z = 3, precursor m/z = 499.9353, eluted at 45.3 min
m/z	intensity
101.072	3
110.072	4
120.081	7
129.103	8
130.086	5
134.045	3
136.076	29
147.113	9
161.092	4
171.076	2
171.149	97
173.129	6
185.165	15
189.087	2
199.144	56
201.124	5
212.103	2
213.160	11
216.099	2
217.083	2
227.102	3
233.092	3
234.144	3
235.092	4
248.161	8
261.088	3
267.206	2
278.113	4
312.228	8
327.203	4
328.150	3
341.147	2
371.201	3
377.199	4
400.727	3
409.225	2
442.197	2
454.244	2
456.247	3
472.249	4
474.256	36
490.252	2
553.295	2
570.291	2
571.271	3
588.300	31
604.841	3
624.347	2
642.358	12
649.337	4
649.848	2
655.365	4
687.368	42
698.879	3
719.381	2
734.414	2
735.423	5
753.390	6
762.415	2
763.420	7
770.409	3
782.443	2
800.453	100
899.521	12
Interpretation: TSTTVRTTEINFK [0.90]
Formula: C64H108N18O23
Calculated monoisotopic mass: 1496.7835 Da
Precursor error: +0.4 ppm
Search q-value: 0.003
Precursor neutral mass: 1496.784 Da
Fragment matches: 147.113 [y(1)], 604.841 [y(10) 2+], 655.365 [y(11) 2+], 698.879 [y(12) 2+], 189.087 [b(2)], 490.252 [b(5)], 129.103 [y(1)-H2O], 130.086 [y(1)-NH3], 171.076 [b(2)-H2O], 472.249 [b(5)-H2O], 161.092 [a(2)], 120.081 [imm F]
Likely also present: VVIVNPETK [z=2] - 199.144 [b(2)], 248.161 [y(2)], 312.228 [b(3)], 474.256 [y(4)], 588.300 [y(5)], 687.368 [y(6)], 800.453 [y(7)], 899.521 [y(8)]

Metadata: Taxonomy: Mus musculus. Digest: trypsin. Acquisition: HCD on Q Exactive HF.